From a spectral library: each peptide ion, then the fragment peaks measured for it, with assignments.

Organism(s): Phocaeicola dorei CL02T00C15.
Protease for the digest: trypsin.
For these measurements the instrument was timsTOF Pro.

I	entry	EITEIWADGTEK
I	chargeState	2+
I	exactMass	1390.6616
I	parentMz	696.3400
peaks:
mz:215.138 int:8 [a2]
mz:244.130 int:7
mz:298.174 int:5
mz:308.154 int:7
mz:314.169 int:6
mz:326.170 int:19 [b3-18]
mz:331.161 int:6
mz:344.181 int:30 [b3]
mz:433.222 int:6
mz:433.236 int:6
mz:434.224 int:18 [y4]
mz:437.204 int:12
mz:441.254 int:5
mz:443.242 int:5
mz:445.227 int:7 [a4]
mz:455.213 int:29 [b4-18]
mz:460.227 int:6 [y8^2]
mz:473.223 int:51 [b4]
mz:488.210 int:6
mz:511.277 int:6
mz:525.739 int:5
mz:540.299 int:5
mz:542.255 int:6
mz:542.267 int:7
mz:545.776 int:5
mz:549.252 int:17 [y5]
mz:558.282 int:7
mz:558.293 int:10
mz:558.308 int:12 [a5]
mz:566.772 int:9
mz:569.302 int:7
mz:575.278 int:17 [y10^2]
mz:575.772 int:7
mz:578.270 int:5
mz:582.835 int:7
mz:584.810 int:6
mz:586.309 int:12 [b5]
mz:590.319 int:7
mz:602.280 int:8 [y6-18]
mz:602.320 int:5
mz:602.333 int:6
mz:609.351 int:6
mz:610.828 int:27
mz:616.801 int:9
mz:620.288 int:53 [y6]
mz:636.801 int:5
mz:661.377 int:6
mz:678.832 int:5
mz:687.335 int:9 [parent-18^2]
mz:687.345 int:11
mz:687.843 int:16
mz:688.329 int:11
mz:688.806 int:8
mz:689.341 int:5
mz:698.363 int:6
mz:744.371 int:6
mz:744.376 int:7
mz:754.372 int:9 [b6-18]
mz:806.363 int:100 [y7]
mz:865.453 int:5
mz:919.452 int:29 [y8]
mz:1048.491 int:11 [y9]
mz:1149.551 int:14 [y10]
mz:1150.547 int:15 [y10+i]
Confidence: confident, 99%

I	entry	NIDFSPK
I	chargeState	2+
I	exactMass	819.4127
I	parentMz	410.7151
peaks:
mz:227.109 int:8
mz:284.118 int:8
mz:309.107 int:25
mz:314.135 int:10
mz:331.200 int:34 [y3]
mz:340.186 int:8
mz:344.692 int:11 [y6-18^2]
mz:346.138 int:9
mz:354.216 int:10
mz:358.683 int:10
mz:360.700 int:48
mz:361.712 int:7
mz:374.717 int:8
mz:381.214 int:11
mz:393.685 int:8
mz:394.190 int:13
mz:402.717 int:7
mz:415.185 int:7
mz:425.592 int:7
mz:428.272 int:8
mz:443.190 int:13
mz:447.150 int:7
mz:455.189 int:9
mz:460.241 int:17
mz:461.199 int:18
mz:462.241 int:13
mz:464.289 int:14
mz:471.900 int:7
mz:473.199 int:9 [b4-17]
mz:478.221 int:7
mz:478.268 int:28 [y4]
mz:494.298 int:43
mz:504.241 int:7
mz:504.272 int:10
mz:506.299 int:7
mz:517.294 int:7
mz:524.287 int:10
mz:525.195 int:10
mz:543.200 int:8
mz:555.337 int:7
mz:556.281 int:12
mz:559.278 int:7
mz:570.365 int:16
mz:575.285 int:13 [y5-18]
mz:578.306 int:7
mz:579.328 int:8
mz:593.295 int:100 [y5]
mz:593.345 int:9
mz:595.326 int:7
mz:602.327 int:7
mz:610.405 int:29
mz:617.361 int:8
mz:620.331 int:8
mz:623.340 int:53
mz:635.312 int:7
mz:656.330 int:6
mz:657.321 int:6
mz:669.426 int:13
mz:706.374 int:14 [y6]
mz:716.349 int:10
mz:720.393 int:35
mz:721.386 int:8
mz:723.368 int:7
mz:724.447 int:7
Confidence: fairly confident, 95%

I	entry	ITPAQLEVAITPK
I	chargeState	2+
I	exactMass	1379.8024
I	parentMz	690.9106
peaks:
mz:229.157 int:3
mz:244.165 int:5 [y2]
mz:297.155 int:5 [internal PAQ]
mz:345.215 int:7 [y3]
mz:367.236 int:2
mz:404.704 int:2
mz:410.241 int:3 [internal PAQL]
mz:458.297 int:3 [y4]
mz:486.792 int:2
mz:518.244 int:2
mz:524.241 int:2
mz:524.256 int:2
mz:526.313 int:3 [y10-18^2]
mz:526.776 int:2
mz:529.331 int:5 [y5]
mz:539.281 int:8 [internal PAQLE]
mz:561.843 int:2
mz:575.330 int:7 [y11-17^2]
mz:583.842 int:100 [y11^2]
mz:589.361 int:2
mz:592.330 int:5
mz:593.353 int:2
mz:607.323 int:2
mz:616.296 int:2
mz:621.321 int:2
mz:625.365 int:2 [y12-18^2]
mz:628.404 int:5 [y6]
mz:633.391 int:2
mz:634.366 int:16 [y12^2]
mz:638.346 int:4
mz:638.352 int:4 [internal PAQLEV]
mz:647.892 int:2
mz:649.800 int:2
mz:649.889 int:2
mz:664.396 int:3
mz:664.414 int:4
mz:664.429 int:3
mz:668.877 int:2
mz:674.321 int:2
mz:681.410 int:2
mz:681.910 int:4 [parent-18^2]
mz:682.409 int:8
mz:682.899 int:4
mz:683.421 int:2
mz:685.760 int:2
mz:686.095 int:2
mz:692.758 int:2
mz:693.088 int:2
mz:702.362 int:2
mz:709.382 int:4
mz:729.457 int:2
mz:757.398 int:2
mz:757.444 int:11 [y7]
mz:759.462 int:2
mz:791.457 int:2
mz:822.472 int:2
mz:870.531 int:11 [y8]
mz:875.496 int:2
mz:923.521 int:4 [b9]
mz:925.531 int:2
mz:998.589 int:8 [y9]
mz:999.577 int:3
mz:1069.627 int:5 [y10]
mz:1166.675 int:5 [y11]
Confidence: confident, 99%

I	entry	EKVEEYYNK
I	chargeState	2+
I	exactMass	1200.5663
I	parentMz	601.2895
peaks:
mz:240.135 int:19 [b2-18]
mz:339.205 int:10 [b3-18]
mz:357.211 int:14 [b3]
mz:424.191 int:7
mz:424.220 int:22 [y3]
mz:432.224 int:9
mz:452.687 int:6
mz:486.257 int:6 [b4]
mz:498.221 int:6
mz:508.745 int:7
mz:516.240 int:8
mz:516.244 int:10
mz:519.251 int:6
mz:529.260 int:9
mz:536.772 int:15 [y8^2]
mz:544.780 int:27
mz:545.766 int:8
mz:560.269 int:8
mz:560.279 int:9
mz:565.767 int:11
mz:567.296 int:7
mz:570.285 int:9
mz:573.283 int:7
mz:574.784 int:11
mz:575.276 int:14
mz:583.279 int:11
mz:583.780 int:13
mz:583.809 int:8
mz:584.302 int:9
mz:587.276 int:17 [y4]
mz:588.289 int:7
mz:591.788 int:7
mz:592.286 int:100 [parent-18^2]
mz:594.274 int:6
mz:597.286 int:6 [b5-18]
mz:598.292 int:7
mz:603.310 int:11
mz:628.295 int:7
mz:661.319 int:7
mz:666.314 int:7
mz:698.319 int:9 [y5-18]
mz:700.273 int:9
mz:716.319 int:12 [y5]
mz:718.299 int:17
mz:729.338 int:6
mz:761.353 int:7
mz:775.321 int:23
mz:812.368 int:19
mz:820.417 int:7
mz:830.378 int:15
mz:845.366 int:27 [y6]
mz:846.370 int:29 [y6+i]
mz:848.388 int:9
mz:848.406 int:6
mz:878.446 int:8
mz:879.457 int:8
mz:879.467 int:8
mz:904.364 int:7
mz:913.304 int:9
mz:944.437 int:43 [y7]
mz:988.510 int:10
mz:1003.436 int:14
mz:1043.363 int:6
mz:1056.460 int:7
Confidence: confident, 99%

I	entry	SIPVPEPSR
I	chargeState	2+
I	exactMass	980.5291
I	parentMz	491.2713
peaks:
mz:227.108 int:2
mz:239.109 int:1
mz:262.153 int:1 [y2]
mz:263.148 int:1
mz:293.152 int:12 [y5^2]
mz:297.164 int:2
mz:298.175 int:1 [b3]
mz:342.687 int:3 [y6^2]
mz:345.869 int:1
mz:359.204 int:12 [y3]
mz:360.200 int:4
mz:361.186 int:1
mz:364.701 int:1
mz:382.199 int:1
mz:387.276 int:1
mz:391.213 int:10 [y7^2]
mz:392.713 int:1
mz:394.713 int:1
mz:407.718 int:1
mz:413.224 int:2
mz:413.722 int:2
mz:430.752 int:1
mz:438.239 int:1
mz:438.953 int:1
mz:443.241 int:1
mz:448.221 int:1
mz:471.268 int:3
mz:473.727 int:1
mz:483.256 int:1
mz:483.770 int:1
mz:488.243 int:3 [y4]
mz:500.228 int:3
mz:518.289 int:2
mz:546.799 int:2
mz:550.256 int:1
mz:551.227 int:1
mz:554.305 int:2
mz:568.267 int:1 [y5-17]
mz:574.289 int:1
mz:585.299 int:100 [y5]
mz:603.323 int:5
mz:603.824 int:5
mz:626.286 int:1
mz:638.333 int:1
mz:666.321 int:1
mz:668.339 int:1
mz:684.364 int:7 [y6]
mz:685.381 int:2
mz:705.365 int:1
mz:716.379 int:1
mz:720.371 int:1
mz:730.780 int:1
mz:743.314 int:1
mz:745.395 int:1
mz:757.400 int:2
mz:767.394 int:1
mz:781.417 int:41 [y7]
mz:783.368 int:1
Confidence: confident, 99%